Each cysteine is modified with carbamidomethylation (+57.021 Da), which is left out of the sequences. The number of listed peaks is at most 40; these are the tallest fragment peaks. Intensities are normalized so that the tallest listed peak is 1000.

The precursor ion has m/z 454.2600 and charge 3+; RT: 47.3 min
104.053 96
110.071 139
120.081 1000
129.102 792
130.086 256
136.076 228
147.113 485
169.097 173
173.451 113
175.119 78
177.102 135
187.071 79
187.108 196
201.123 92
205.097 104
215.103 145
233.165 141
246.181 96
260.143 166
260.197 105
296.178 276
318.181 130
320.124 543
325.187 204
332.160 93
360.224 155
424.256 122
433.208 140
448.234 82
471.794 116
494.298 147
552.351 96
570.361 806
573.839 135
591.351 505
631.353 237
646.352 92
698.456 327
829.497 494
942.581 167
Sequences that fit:
1. VDGFIMKPINVK [0.99]
Calculated mass: 1359.7584 Da
Matched intensity: 74%
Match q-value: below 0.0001
Precursor neutral mass: 1359.758 Da
Explained peaks: 104.053 [M immonium]; 120.081 [F immonium]; 129.102 [y1-H2O]; 130.086 [y1-NH3]; 147.113 [y1]; 177.102 [internal-GF-CO]; 187.108 [a2]; 205.097 [internal-GF]; 215.103 [b2]; 246.181 [y2]; 260.143 [internal-MK]; 318.181 [internal-GFI]; 320.124 [internal-DGF]; 325.187 [internal-PIN]; 360.224 [y3]; 424.256 [internal-PINV]; 433.208 [internal-DGFI]; 471.794 [y8^2]; 570.361 [y5]; 573.839 [y10^2]; 631.353 [y11^2]; 698.456 [y6]; 829.497 [y7]; 942.581 [y8]

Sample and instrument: The study's record names Sulfurospirillum multivorans and Sulfurospirillum cavolei NBRC 109482. Experimental condition: material: cells; extract: crude extract, short SDS gel cleanup. The proteins had been digested by trypsin. Measured on Orbitrap Fusion (HCD).